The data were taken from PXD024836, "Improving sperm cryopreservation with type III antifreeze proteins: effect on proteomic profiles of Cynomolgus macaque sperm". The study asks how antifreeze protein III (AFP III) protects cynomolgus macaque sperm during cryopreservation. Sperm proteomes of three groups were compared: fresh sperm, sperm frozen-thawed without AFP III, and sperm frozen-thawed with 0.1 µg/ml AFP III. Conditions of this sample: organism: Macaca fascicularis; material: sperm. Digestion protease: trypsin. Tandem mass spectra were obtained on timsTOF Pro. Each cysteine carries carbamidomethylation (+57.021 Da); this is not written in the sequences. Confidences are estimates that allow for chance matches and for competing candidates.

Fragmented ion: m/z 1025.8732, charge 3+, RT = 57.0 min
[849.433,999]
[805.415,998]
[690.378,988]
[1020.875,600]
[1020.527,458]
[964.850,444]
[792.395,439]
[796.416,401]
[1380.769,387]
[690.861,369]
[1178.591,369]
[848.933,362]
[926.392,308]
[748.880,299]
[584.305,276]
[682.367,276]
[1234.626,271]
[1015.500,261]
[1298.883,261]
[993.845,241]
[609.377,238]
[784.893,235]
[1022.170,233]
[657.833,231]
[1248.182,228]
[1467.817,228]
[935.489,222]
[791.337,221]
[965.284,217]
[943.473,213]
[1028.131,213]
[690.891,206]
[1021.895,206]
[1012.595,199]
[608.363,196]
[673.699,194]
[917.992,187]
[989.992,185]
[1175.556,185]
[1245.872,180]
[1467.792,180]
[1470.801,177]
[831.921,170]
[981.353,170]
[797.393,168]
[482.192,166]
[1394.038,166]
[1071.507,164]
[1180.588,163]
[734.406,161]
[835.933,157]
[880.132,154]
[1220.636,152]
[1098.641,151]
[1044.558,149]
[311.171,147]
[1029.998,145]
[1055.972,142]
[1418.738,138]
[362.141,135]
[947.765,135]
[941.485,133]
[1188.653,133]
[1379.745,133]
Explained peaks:
y6 608.363
y13 1379.745
y13++ 690.378
b7 682.367
b8 797.393
b14++ 748.880
b15++ 805.415
b16++ 848.933
b19++ 989.992
b20++ 1071.507
b23++ 1234.626
b15-H2O++ 796.416
Peptide candidates:
* PSPSTLVDKDQSLQLSPGQYNVLPAPVPK	strong
Modified residues: none
Monoisotopic mass: 3074.6288 Da
Intensity explained: 26%
Residues the ladder does not order: P1-V7, K9-Q14, P17-Q19, N21-L23, P24-K29